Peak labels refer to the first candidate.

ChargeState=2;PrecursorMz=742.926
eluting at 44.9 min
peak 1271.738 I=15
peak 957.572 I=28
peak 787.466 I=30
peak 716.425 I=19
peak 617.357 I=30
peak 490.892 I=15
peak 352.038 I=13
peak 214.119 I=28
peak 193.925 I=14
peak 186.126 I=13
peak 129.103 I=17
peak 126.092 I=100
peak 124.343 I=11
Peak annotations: 617.357 is y7; 716.425 is y8; 787.466 is y9; 1271.738 is y15; 214.119 is b3; 129.103 is a2; 186.126 is a3
Suggested sequence: VGGVATAAAAVTAAGAVK 0.60

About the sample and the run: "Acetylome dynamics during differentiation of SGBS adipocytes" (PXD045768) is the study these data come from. Species sampled: Homo sapiens. The sample: strain: SGBS; material: differentiating adipocytes (cells); treatment: adipogenic differentiation; extract: acetyl-lysine immunoaffinity enriched peptides. Proteins were proteolysed with trypsin. Run on Q Exactive HF.